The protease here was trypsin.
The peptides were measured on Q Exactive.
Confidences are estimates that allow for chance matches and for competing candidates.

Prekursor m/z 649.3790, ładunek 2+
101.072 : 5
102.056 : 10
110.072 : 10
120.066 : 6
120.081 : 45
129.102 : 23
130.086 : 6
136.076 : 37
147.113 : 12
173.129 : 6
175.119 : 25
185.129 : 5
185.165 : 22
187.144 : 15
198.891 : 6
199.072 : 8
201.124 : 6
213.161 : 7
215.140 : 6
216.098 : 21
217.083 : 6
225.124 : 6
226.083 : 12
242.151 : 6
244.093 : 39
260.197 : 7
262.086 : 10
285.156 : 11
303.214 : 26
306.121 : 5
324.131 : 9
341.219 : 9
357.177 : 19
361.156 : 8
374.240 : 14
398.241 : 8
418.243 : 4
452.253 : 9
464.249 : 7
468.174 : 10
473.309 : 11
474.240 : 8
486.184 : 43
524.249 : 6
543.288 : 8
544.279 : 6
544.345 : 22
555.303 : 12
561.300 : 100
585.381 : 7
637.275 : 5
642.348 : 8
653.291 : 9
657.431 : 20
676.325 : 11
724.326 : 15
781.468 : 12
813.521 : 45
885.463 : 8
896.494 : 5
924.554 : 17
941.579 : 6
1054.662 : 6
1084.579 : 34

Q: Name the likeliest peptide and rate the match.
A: NELQGVIAVNIK, probability 99%

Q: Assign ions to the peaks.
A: y1 +K = 147.11 | y2 +I = 260.20 | y3 +N = 374.24 | y4 +V = 473.31 | y5 +A = 544.35 | y6 +I = 657.43 | y8 +GV = 813.52 | y9 +Q = 941.58 | y10 +L = 1054.66 | b2 +NE = 244.09 | b3 +L = 357.18 | y1-18 = 129.10 | y1-17 = 130.09 | y9-17 = 924.55 | b2-18 = 226.08 | b5-18 = 524.25 | a2 = 216.10 | int QGV = 285.16 | int GVIA = 341.22 | int LQGV = 398.24 | Q immonium = 101.07 | E immonium = 102.06

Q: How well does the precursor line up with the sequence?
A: The error is +2.5 ppm relative to the theoretical m/z of 649.3774.

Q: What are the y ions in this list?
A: y1, y2, y3, y4, y5, y6, y8, y9 and y10.

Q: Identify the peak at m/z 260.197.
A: For m/z 260.197, the assignment is y2: the last 2 residues (IK), charge 1+.

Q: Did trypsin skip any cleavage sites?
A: No.